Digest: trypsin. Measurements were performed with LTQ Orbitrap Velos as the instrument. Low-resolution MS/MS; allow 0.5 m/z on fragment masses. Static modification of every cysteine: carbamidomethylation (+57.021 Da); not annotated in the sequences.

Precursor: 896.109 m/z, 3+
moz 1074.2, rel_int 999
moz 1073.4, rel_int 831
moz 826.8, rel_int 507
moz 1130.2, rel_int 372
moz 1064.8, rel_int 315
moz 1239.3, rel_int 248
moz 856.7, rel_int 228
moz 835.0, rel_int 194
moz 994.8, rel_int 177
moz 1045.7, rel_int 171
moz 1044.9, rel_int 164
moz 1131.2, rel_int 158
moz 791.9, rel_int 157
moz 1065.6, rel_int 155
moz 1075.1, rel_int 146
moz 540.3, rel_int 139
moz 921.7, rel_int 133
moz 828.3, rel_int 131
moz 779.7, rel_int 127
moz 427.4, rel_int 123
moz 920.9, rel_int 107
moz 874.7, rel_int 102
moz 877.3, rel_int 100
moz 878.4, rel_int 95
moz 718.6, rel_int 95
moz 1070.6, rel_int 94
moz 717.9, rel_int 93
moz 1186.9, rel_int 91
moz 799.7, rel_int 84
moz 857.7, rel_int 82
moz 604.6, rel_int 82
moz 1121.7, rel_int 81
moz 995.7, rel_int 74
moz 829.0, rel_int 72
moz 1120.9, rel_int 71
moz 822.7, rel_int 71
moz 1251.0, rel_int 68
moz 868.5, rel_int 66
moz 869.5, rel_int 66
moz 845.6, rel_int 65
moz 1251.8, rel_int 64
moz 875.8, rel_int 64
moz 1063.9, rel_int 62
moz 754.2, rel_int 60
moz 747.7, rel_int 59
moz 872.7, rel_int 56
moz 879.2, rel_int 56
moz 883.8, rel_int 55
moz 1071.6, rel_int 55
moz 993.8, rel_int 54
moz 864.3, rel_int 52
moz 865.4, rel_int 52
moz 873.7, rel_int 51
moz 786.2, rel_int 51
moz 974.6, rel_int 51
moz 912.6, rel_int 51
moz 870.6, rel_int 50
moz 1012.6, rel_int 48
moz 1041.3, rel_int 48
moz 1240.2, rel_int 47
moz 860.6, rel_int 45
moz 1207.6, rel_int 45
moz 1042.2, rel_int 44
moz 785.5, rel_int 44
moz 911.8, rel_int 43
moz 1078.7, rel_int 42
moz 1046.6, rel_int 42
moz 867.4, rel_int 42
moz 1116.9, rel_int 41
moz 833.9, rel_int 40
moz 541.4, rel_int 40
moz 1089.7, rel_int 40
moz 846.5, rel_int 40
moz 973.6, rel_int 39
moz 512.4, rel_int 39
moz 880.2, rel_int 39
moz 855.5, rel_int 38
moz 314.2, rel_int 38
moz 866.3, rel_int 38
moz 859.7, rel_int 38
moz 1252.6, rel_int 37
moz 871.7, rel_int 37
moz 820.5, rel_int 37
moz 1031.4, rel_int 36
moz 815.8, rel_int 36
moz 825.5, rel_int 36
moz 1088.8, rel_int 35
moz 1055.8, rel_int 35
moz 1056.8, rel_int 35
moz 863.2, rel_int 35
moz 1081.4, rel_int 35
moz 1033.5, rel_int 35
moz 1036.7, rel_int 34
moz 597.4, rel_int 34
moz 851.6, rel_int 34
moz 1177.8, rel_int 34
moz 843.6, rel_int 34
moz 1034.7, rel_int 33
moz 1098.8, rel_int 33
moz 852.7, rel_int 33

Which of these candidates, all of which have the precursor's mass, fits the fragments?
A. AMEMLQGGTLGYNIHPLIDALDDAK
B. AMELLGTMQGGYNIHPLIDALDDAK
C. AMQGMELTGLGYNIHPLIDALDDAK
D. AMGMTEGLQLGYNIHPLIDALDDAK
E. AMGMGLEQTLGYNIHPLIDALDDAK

Choice B (AMELLGTMQGGYNIHPLIDALDDAK).

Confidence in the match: 99%
Ion assignments:
m/z 314.2: b3-H2O
m/z 540.3: b5-H2O
m/z 541.4: b5-H2O iso1
m/z 604.6: y11++
m/z 717.9: y13++
m/z 799.7: y14++
m/z 828.3: y15++
m/z 856.7: y16++
m/z 920.9: y17++
m/z 973.6: y9
m/z 1064.8: y20++
m/z 1070.6: y10
m/z 1071.6: y10 iso1
m/z 1121.7: y21++
m/z 1207.6: y11